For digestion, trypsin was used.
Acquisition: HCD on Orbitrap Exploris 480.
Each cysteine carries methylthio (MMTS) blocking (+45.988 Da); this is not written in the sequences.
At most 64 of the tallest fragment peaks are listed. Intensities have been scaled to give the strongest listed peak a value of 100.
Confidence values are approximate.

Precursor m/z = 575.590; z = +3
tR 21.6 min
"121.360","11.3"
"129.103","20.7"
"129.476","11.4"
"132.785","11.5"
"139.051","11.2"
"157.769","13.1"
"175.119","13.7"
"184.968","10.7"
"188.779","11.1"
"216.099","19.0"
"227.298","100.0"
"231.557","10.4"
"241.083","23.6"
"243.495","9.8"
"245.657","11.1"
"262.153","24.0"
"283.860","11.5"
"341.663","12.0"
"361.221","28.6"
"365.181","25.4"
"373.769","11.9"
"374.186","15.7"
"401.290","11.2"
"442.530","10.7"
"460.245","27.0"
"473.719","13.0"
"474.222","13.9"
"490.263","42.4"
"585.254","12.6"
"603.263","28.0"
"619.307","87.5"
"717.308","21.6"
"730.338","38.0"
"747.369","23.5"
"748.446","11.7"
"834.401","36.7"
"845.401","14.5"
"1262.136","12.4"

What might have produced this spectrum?
KSEEENSSSQEEVSR
Probability correct: 99%

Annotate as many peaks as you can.
619.307 [y5], 490.263 [y4], 730.338 [y6-NH3], 834.401 [y7], 361.221 [y3], 603.263 [b5], 365.181 [y6-H2O++], 262.153 [y2], 747.369 [y6], 717.308 [b6], 216.099 [internal SQ], 374.186 [y6++], 474.222 [b4], 175.119 [y1], 585.254 [b5-H2O]

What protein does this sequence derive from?
Putative WEB family protein At1g65010, chloroplastic (At1g65010, F4I8B9), residues 550 to 564 (other genes whose proteins hold it: 4).